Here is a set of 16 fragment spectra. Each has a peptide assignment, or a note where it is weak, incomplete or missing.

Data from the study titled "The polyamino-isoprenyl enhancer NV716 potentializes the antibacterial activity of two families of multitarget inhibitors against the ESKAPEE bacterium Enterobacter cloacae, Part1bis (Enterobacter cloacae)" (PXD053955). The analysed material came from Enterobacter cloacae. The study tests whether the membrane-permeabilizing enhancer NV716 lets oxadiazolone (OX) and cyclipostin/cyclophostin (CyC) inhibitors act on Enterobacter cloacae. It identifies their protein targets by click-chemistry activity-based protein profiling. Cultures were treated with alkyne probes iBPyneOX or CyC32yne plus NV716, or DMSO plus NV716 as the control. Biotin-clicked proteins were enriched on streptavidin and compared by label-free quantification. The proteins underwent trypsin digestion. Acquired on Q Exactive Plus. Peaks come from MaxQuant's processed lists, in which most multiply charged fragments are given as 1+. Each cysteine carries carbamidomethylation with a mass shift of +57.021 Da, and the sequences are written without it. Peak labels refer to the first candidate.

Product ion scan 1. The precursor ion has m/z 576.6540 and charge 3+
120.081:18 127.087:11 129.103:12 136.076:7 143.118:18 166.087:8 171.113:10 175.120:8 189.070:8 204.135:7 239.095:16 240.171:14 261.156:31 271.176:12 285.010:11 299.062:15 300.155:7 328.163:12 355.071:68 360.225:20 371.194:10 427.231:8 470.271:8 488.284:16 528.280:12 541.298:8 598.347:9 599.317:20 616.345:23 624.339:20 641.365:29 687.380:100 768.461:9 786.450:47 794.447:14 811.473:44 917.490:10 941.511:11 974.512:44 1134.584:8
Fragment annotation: 204.135 y2; 261.156 y3; 360.225 y4; 488.284 y5; 616.345 y6; 687.380 y7; 786.450 y8; 917.490 y9; 974.512 y10; 271.176 b2; 528.280 b5; 641.365 b6; 811.473 b8; 129.103 y1-H2O; 599.317 y6-NH3; 127.087 b2-H2O^2; 624.339 b6-NH3; 794.447 b8-NH3; 143.118 int IG-CO; 171.113 int IG; 189.070 int GM; 300.155 int GEL; 328.163 int AQQ; 371.194 int AGEL; 427.231 int VAQQ
Best candidate: VK(carb)AGELIGMVAQQVGGK
Assignment confidence: tentative, 50%
Other candidates: (carb)-VKAGELIGMVAQQVGGK - tentative, 40%
Localization is not certain.

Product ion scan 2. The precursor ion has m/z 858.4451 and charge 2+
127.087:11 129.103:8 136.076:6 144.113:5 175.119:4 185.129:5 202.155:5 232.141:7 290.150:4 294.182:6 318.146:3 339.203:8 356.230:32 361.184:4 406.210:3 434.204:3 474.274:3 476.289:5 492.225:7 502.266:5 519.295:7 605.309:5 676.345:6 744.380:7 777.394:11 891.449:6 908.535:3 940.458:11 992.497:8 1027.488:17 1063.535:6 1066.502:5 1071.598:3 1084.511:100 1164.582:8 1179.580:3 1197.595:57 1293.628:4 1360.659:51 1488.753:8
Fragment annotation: 175.119 y1; 232.141 y2; 361.184 y3; 492.225 y4; 605.309 y5; 676.345 y6; 777.394 y7; 940.458 y8; 1027.488 y9; 1084.511 y10; 1197.595 y11; 1360.659 y12; 185.129 b2; 356.230 b3; 519.295 b4; 1066.502 y10-H2O; 1179.580 y11-H2O; 339.203 b3-NH3; 502.266 b4-NH3; 406.210 int AK(carb)Y; 136.076 immonium Y
Best candidate: LAK(carb)YIGSYTALMEGR
Assignment confidence: fairly confident, 85%
Other candidates: (carb)-LAKYIGSYTALMEGR - doubtful, 5%
Localization is not certain.

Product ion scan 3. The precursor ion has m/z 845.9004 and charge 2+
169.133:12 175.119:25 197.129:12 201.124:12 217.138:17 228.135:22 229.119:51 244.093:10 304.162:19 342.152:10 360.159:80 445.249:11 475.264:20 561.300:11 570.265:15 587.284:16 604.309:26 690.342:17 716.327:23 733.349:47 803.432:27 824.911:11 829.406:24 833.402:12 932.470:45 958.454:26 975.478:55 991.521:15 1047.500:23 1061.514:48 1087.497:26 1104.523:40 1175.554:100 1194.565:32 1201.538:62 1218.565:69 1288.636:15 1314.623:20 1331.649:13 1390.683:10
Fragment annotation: 175.119 y1; 304.162 y2; 475.264 y3; 604.309 y4; 733.349 y5; 975.478 y7; 1104.523 y8; 1218.565 y9; 1331.649 y10; 229.119 b2; 360.159 b3; 587.284 b5; 716.327 b6; 958.454 b8; 1087.497 b9; 829.406 y6-NH3; 1201.538 y9-NH3; 1314.623 y10-NH3; 342.152 b3-H2O; 570.265 b5-NH3; 201.124 a2; 228.135 int LN; 244.093 int NE
Best candidate: LDMLNEELEEK(carb)ER
Assignment confidence: fairly confident, 90%

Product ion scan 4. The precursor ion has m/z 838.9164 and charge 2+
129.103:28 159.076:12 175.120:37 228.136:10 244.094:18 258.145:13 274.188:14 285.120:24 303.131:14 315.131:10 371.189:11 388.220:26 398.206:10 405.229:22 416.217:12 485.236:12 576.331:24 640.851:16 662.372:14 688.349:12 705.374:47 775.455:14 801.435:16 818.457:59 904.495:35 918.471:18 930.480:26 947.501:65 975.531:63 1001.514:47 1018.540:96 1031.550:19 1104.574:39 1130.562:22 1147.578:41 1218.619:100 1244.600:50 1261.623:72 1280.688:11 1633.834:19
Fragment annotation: 175.120 y1; 274.188 y2; 405.229 y3; 576.331 y4; 705.374 y5; 818.457 y6; 947.501 y7; 1018.540 y8; 1147.578 y9; 1261.623 y10; 159.076 b2; 303.131 b4; 416.217 b5; 688.349 y5-NH3; 801.435 y6-NH3; 930.480 y7-NH3; 1001.514 y8-NH3; 1130.562 y9-NH3; 1244.600 y10-NH3; 285.120 b4-H2O; 398.206 b5-H2O; 388.220 a5; 228.136 int LN; 244.094 int NE; 258.145 int SGL; 315.131 int NEA
Best candidate: ASSGLNEAEIEK(carb)MVR
Assignment confidence: fairly confident, 90%

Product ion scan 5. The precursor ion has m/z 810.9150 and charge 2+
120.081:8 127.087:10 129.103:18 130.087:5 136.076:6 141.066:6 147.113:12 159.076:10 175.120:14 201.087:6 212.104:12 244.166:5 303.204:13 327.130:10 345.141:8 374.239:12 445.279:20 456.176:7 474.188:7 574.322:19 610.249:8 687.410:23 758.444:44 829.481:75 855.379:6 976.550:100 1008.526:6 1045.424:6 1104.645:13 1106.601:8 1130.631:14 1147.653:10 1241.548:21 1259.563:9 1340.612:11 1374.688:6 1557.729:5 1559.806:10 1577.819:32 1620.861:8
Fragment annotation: 147.113 y1; 303.204 y3; 374.239 y4; 445.279 y5; 574.322 y6; 687.410 y7; 758.444 y8; 829.481 y9; 976.550 y10; 1147.653 y11; 159.076 b2; 345.141 b4; 474.188 b5; 129.103 y1-H2O; 130.087 y1-NH3; 1130.631 y11-NH3; 1374.688 y13-NH3; 141.066 b2-H2O; 212.104 b3-H2O; 327.130 b4-H2O; 456.176 b5-H2O; 201.087 int EA; 120.081 immonium F
Best candidate: GTADEK(carb)FAALEAAGVK
Assignment confidence: fairly confident, 90%

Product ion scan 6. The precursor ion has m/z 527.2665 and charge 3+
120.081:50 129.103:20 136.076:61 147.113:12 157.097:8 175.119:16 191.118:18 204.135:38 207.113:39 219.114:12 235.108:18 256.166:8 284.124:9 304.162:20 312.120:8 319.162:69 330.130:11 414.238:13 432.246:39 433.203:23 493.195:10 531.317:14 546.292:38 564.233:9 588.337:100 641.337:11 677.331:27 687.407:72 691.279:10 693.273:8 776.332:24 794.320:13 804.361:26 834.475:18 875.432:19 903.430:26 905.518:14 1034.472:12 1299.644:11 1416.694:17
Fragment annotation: 147.113 y1; 204.135 y2; 319.162 y3; 432.246 y4; 531.317 y5; 588.337 y6; 687.407 y7; 235.108 b2; 493.195 b4; 564.233 b5; 693.273 b6; 794.320 b7; 129.103 y1-H2O; 414.238 y4-H2O; 207.113 a2; 157.097 int VG; 256.166 int VVG; 312.120 int EEA-H2O; 330.130 int EEA; 136.076 immonium Y
Best candidate: AYEEAETVVGVIN(deam)GK
Assignment confidence: confident, 99%

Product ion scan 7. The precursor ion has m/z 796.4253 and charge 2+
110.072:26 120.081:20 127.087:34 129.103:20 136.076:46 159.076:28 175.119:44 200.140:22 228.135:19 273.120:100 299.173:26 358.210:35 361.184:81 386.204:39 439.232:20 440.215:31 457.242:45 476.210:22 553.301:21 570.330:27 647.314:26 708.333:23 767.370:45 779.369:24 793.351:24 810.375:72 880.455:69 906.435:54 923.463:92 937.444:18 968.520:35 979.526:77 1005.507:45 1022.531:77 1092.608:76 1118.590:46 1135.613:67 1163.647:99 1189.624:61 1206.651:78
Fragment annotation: 175.119 y1; 361.184 y3; 476.210 y4; 647.314 y5; 810.375 y6; 923.463 y7; 1022.531 y8; 1135.613 y9; 1206.651 y10; 159.076 b2; 273.120 b3; 386.204 b4; 457.242 b5; 570.330 b6; 793.351 y6-NH3; 906.435 y7-NH3; 1005.507 y8-NH3; 1118.590 y9-NH3; 1189.624 y10-NH3; 439.232 b5-H2O; 440.215 b5-NH3; 553.301 b6-NH3; 358.210 a4; 200.140 int NI-CO; 228.135 int NI; 299.173 int ANI; 136.076 immonium Y
Best candidate: SANIALVLYK(carb)DGER
Assignment confidence: fairly confident, 90%

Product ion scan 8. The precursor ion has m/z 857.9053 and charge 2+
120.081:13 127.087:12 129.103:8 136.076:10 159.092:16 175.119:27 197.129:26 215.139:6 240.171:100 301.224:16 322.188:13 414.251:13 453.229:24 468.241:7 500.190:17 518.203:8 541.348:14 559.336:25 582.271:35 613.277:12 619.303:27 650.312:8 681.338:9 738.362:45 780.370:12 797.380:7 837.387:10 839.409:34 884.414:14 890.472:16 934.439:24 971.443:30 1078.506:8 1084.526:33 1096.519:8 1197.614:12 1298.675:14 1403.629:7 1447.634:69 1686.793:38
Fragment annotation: 175.119 y1; 650.312 y6; 797.380 y7; 884.414 y8; 971.443 y9; 1084.526 y10; 1197.614 y11; 518.203 b4; 500.190 b4-H2O; 613.277 b5-H2O; 120.081 immonium F
Best candidate: (carb)-MNQTLLSSFGTSTER
Assignment confidence: fairly confident, 85%

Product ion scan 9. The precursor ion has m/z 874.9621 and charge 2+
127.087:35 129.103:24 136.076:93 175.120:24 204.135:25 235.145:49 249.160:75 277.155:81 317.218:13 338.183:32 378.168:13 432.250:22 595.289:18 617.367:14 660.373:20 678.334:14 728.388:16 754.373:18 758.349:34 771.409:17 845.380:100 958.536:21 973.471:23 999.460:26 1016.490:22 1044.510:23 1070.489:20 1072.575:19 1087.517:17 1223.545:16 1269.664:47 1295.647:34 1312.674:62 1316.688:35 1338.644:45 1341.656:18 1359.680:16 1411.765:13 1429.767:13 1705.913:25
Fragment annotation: 204.135 y2; 317.218 y3; 432.250 y4; 660.373 y6; 958.536 y9; 1072.575 y10; 1359.680 y13; 277.155 b2; 129.103 y1-H2O; 771.409 y7-NH3; 728.388 y14-NH3^2; 249.160 a2; 136.076 immonium Y
Best candidate: YLLGTENGIQGK(carb)DLGK
Assignment confidence: fairly confident, 90%

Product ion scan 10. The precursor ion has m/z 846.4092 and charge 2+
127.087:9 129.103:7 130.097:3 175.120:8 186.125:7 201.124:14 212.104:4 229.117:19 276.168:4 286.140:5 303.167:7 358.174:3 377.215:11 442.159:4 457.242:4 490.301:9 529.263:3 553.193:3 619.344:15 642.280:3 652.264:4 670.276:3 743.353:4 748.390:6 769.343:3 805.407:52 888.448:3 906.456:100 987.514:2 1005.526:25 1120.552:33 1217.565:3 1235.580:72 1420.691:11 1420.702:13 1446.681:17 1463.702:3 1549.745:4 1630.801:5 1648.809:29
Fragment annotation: 175.120 y1; 276.168 y2; 377.215 y3; 490.301 y4; 619.344 y5; 748.390 y6; 805.407 y7; 906.456 y8; 1005.526 y9; 1120.552 y10; 1235.580 y11; 1463.702 y13; 229.117 b2; 286.140 b3; 457.242 b4; 888.448 y8-H2O; 987.514 y9-H2O; 1217.565 y11-H2O; 1446.681 y13-NH3; 670.276 b6-NH3; 769.343 b7-NH3; 201.124 a2; 358.174 int EGK(carb)
Best candidate: VEGK(carb)DDVTGEELTTR
Assignment confidence: fairly confident, 90%

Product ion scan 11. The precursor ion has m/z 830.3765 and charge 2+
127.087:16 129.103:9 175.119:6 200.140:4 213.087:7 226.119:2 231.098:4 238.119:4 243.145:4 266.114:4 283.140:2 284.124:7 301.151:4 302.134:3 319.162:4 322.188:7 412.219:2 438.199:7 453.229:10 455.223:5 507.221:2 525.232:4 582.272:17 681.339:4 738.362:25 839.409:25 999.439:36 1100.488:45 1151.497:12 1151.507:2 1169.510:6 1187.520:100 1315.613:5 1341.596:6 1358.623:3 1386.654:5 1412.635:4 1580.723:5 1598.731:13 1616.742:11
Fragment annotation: 175.119 y1; 322.188 y2; 453.229 y3; 582.272 y4; 681.339 y5; 738.362 y6; 839.409 y7; 999.439 y8; 1100.488 y9; 1187.520 y10; 1358.623 y11; 231.098 b2; 302.134 b3; 1169.510 y10-H2O; 1341.596 y11-NH3; 1412.635 y12-NH3; 213.087 b2-H2O; 284.124 b3-H2O; 455.223 b4-H2O; 243.145 int AK(carb)
Best candidate: ETAK(carb)STCTGVEMFR
Assignment confidence: fairly confident, 90%

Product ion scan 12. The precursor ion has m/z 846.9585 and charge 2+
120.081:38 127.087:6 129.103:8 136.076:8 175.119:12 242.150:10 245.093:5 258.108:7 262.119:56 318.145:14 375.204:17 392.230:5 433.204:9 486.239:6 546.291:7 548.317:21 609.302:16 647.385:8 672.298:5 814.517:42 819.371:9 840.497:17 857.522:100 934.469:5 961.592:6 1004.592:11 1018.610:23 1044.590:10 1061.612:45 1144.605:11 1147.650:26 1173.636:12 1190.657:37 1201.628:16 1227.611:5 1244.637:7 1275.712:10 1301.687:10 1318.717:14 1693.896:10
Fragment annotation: 175.119 y1; 548.317 y4; 647.385 y5; 857.522 y7; 1004.592 y8; 1061.612 y9; 1190.657 y10; 1318.717 y11; 262.119 b2; 375.204 b3; 840.497 y7-NH3; 1044.590 y9-NH3; 1173.636 y10-NH3; 1301.687 y11-NH3; 245.093 b2-NH3; 486.239 b4-NH3; 672.298 b6-NH3; 819.371 b7-NH3; 242.150 int LQ; 258.108 int QE; 120.081 immonium F
Best candidate: FNLQEGFPLVTTK(carb)R
Assignment confidence: fairly confident, 85%

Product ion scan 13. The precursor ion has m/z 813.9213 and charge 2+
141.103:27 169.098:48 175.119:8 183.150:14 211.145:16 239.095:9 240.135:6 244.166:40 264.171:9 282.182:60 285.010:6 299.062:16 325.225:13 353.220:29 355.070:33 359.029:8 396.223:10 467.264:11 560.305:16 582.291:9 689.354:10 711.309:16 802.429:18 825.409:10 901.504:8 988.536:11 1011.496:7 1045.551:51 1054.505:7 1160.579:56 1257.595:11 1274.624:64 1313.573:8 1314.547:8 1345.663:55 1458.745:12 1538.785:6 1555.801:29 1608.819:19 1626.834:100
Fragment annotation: 244.166 y2; 560.305 y5; 689.354 y6; 802.429 y7; 901.504 y8; 988.536 y9; 1045.551 y10; 1160.579 y11; 1274.624 y12; 1345.663 y13; 1458.745 y14; 1555.801 y15; 169.098 b2; 282.182 b3; 353.220 b4; 467.264 b5; 582.291 b6; 825.409 b9; 1257.595 y12-NH3; 1538.785 y15-NH3; 264.171 b3-H2O; 141.103 a2; 325.225 a4; 1626.834 precursor; 183.150 int PL-CO; 211.145 int PL; 396.223 int PLAN
Best candidate: APLANN(deam)GSVLEQSTPK
Assignment confidence: confident, 99%

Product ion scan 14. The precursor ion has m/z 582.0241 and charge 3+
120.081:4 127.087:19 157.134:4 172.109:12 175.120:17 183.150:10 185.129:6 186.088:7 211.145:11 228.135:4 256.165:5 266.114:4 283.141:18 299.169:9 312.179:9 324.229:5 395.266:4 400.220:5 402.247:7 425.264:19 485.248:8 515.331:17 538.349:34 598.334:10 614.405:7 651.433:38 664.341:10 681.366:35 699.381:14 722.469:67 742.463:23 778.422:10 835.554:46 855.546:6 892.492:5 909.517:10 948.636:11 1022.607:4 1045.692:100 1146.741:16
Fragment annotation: 175.120 y1; 312.179 y2; 425.264 y3; 538.349 y4; 651.433 y5; 722.469 y6; 835.554 y7; 948.636 y8; 1045.692 y9; 1146.741 y10; 172.109 b1; 485.248 b4; 598.334 b5; 699.381 b6; 909.517 b8; 1022.607 b9; 283.141 b2-NH3; 681.366 b6-H2O; 778.422 b7-H2O; 892.492 b8-NH3; 157.134 int LA-CO; 183.150 int PL-CO; 185.129 int LA; 186.088 int AN; 211.145 int PL; 228.135 int NL; 324.229 int PLL; 395.266 int PLLA; 400.220 int ANLT
Best candidate: (carb)-KQANLTPLLAILLHR
Assignment confidence: fairly confident, 90%

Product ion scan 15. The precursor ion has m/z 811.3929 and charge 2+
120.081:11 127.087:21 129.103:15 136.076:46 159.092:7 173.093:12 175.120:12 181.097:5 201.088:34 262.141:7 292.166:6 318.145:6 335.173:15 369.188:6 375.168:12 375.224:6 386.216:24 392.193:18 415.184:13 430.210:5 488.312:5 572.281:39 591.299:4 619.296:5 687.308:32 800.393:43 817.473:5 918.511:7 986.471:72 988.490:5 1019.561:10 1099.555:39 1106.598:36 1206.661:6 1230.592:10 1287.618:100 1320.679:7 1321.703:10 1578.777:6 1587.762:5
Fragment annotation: 175.120 y1; 386.216 y3; 572.281 y5; 687.308 y6; 800.393 y7; 986.471 y8; 1099.555 y9; 1230.592 y10; 1287.618 y11; 335.173 b2; 392.193 b3; 369.188 y3-NH3; 318.145 b2-NH3; 375.168 b3-NH3; 619.296 b5-NH3; 415.184 int IDGE; 136.076 immonium Y; 159.092 immonium W
Best candidate: YK(carb)GMLWIDGEPNR
Assignment confidence: leaning, 80%
Other candidates: (carb)-YKGMLWIDGEPNR - doubtful, 10%
Localization is not certain.

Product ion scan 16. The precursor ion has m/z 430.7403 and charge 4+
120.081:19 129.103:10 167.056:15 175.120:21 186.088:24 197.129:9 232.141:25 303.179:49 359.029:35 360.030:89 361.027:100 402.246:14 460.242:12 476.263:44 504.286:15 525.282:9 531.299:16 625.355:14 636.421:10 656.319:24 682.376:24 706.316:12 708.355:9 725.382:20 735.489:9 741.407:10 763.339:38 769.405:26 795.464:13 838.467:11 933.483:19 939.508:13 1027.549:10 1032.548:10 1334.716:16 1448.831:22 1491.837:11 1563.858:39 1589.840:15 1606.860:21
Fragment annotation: 175.120 y1; 232.141 y2; 531.299 y4; 725.382 y6; 838.467 y7; 1491.837 y13; 1606.860 y14; 769.405 b7; 708.355 y6-NH3; 1589.840 y14-NH3; 741.407 a7
Best candidate: LDGRPVMIIGHQK(carb)GR
Assignment confidence: fairly confident, 85%